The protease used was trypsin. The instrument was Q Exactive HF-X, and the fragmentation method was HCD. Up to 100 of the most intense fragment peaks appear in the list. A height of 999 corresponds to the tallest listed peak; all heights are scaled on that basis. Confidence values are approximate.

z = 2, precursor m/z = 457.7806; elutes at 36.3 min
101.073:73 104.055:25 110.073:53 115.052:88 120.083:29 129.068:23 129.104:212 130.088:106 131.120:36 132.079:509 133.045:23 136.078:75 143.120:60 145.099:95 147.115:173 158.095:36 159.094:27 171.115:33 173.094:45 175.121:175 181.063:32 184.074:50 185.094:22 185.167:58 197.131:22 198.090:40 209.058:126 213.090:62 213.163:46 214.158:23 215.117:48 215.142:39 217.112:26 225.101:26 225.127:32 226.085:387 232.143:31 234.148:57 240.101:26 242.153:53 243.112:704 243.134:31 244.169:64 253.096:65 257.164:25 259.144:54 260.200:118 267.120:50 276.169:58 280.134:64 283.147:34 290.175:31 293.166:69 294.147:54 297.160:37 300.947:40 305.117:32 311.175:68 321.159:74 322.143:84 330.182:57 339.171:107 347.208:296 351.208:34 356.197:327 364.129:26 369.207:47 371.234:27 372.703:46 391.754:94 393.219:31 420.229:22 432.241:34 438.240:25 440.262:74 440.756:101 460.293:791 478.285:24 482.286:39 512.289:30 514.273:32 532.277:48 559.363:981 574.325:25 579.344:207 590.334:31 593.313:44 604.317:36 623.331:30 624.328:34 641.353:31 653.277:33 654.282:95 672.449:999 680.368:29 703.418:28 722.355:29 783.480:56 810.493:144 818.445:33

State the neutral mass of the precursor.
Neutral mass: 913.547 Da; formula: (m/z − 1.00728) × 2.

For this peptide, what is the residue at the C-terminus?
Arginine [R].

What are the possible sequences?
NQLVIATR (99%)

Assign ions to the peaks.
175.12	y1
276.17	y2
347.21	y3
460.29	y4
559.36	y5
672.45	y6
243.11	b2
356.20	b3
158.10	y1-17
259.14	y2-17
330.18	y3-17
783.48	y7-17
391.75	y7-18^2+
225.10	b2-18
226.09	b2-17
339.17	b3-17
438.24	b4-17
215.12	a2
145.10	int AT-28
173.09	int AT
185.17	int LV-28
213.16	int LV
214.16	int QL-28
242.15	int QL
101.07	Imm-Q

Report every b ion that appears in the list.
b2 and b3.

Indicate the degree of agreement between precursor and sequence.
The theoretical value, m/z 457.7745, yields a relative error of +13.3 ppm.